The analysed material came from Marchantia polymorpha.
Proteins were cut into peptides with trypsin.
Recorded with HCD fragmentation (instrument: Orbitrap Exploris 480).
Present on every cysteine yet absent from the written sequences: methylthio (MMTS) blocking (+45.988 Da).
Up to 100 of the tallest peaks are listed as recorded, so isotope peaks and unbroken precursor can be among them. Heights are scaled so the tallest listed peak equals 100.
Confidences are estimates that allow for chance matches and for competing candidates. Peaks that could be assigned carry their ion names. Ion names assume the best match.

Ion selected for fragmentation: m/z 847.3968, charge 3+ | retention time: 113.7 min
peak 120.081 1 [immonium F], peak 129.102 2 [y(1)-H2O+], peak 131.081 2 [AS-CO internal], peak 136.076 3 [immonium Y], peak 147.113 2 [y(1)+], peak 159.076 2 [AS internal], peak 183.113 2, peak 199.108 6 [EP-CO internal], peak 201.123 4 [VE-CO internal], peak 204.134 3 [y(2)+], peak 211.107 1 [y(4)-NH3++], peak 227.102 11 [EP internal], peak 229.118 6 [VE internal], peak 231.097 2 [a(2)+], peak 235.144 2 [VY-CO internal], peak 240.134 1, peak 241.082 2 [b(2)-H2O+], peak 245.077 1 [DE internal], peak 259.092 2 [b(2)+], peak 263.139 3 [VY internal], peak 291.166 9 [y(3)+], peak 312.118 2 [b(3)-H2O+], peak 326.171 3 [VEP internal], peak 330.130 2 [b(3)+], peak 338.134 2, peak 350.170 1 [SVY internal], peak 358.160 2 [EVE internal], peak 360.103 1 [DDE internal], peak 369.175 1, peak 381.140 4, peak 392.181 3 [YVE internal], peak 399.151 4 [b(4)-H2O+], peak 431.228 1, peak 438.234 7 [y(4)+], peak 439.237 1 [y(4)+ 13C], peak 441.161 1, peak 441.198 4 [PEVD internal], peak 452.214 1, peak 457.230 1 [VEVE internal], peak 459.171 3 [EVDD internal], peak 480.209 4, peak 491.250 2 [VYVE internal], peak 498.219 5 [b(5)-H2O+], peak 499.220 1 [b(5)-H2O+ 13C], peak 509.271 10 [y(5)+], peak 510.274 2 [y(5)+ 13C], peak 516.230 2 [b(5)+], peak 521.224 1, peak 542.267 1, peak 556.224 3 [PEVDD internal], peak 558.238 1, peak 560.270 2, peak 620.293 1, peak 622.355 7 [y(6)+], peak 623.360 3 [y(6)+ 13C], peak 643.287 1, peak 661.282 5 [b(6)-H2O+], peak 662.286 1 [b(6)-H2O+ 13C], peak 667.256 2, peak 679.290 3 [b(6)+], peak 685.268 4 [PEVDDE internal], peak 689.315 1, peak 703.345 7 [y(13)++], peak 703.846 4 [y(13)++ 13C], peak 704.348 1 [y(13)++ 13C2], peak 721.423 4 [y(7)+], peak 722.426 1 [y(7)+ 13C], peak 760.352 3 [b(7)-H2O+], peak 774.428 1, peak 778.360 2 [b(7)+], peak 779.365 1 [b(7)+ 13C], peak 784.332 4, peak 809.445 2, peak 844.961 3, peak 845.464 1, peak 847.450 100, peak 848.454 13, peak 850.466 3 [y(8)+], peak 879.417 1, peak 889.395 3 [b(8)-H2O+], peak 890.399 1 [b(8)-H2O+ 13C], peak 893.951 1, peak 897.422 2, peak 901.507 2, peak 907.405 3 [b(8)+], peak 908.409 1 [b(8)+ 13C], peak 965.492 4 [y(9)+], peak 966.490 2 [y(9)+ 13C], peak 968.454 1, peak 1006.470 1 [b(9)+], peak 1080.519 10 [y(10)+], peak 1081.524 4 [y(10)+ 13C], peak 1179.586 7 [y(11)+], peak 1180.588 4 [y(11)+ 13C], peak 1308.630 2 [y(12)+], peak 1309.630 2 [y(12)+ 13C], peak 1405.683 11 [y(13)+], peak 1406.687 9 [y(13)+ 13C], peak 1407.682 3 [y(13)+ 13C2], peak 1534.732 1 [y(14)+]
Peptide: EEASVYVEVEPEVDDEVIAFSGK (firm)
Theoretical neutral mass: 2539.1854 Da
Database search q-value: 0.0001
Observed mass: 2539.169 Da
Order not fixed by the main ion series: S4-V5